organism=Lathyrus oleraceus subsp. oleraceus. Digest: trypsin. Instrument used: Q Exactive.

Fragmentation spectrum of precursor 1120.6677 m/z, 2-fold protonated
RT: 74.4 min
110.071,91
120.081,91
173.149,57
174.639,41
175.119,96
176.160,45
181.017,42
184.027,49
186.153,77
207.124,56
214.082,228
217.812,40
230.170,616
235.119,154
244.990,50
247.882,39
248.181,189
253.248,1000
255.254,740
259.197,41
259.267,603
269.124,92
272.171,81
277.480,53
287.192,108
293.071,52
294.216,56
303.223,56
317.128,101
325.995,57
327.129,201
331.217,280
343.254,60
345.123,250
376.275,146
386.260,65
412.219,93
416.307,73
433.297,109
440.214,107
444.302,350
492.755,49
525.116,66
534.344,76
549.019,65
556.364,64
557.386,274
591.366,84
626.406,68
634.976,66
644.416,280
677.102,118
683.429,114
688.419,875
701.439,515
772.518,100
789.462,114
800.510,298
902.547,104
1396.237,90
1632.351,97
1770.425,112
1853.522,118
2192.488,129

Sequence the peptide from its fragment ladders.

The precursor sits at m/z 1120.6677 with charge 2+, so the neutral mass is 2239.321 Da.

Stepping through the y ions from the C-terminus, beginning from water plus a proton (19.018):
y1 376.275: +357.257 = K(+229.16)
y2 433.297: +57.022 = G
y3 534.344: +101.047 = T
y4 591.366: +57.022 = G
y5 688.419: +97.053 = P
y6 789.462: +101.043 = T
y7 902.547: +113.085 = L/I
Difference between MH+ and the last y ion: 1337.78 = residues left unassigned

Starting from a proton (1.007), the b series reads from the N-terminus:
b1 331.217: +330.210 = T with the terminal +229.16
b2 444.302: +113.085 = L/I
b3 557.386: +113.084 = L/I
b4 644.416: +87.030 = S
b5 701.439: +57.023 = G
b6 800.510: +99.071 = V

Between the cleavages of b 800.510 and y 902.547, by the precursor mass: 538.28 = residues left unassigned

Result: [+229.1629]-TLLSGV{538.28}LTPGTGK[+229.1629], incomplete where a mass is shown. Each L may be isoleucine.

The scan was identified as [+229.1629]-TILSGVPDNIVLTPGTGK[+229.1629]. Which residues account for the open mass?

The gap of 538.28 is PDNIV, calculated 538.275.
The whole peptide comes to 2239.319 Da, against 2239.321 measured.

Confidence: confident, 99%
Identified fragments: 376.275 (y1 +K[+229.1629]), 433.297 (y2 +G), 534.344 (y3 +T), 591.366 (y4 +G), 688.419 (y5 +P), 789.462 (y6 +T), 902.547 (y7 +L), 331.217 (b1 +[+229.1629]-T), 444.302 (b2 +I), 557.386 (b3 +L), 644.416 (b4 +S), 701.439 (b5 +G), 800.510 (b6 +V), 626.406 (b4-H2O), 683.429 (b5-H2O), 303.223 (a1), 416.307 (a2), 772.518 (a6), 327.129 (PDN internal), 440.214 (PDNI internal), 230.170 (cleaved tag)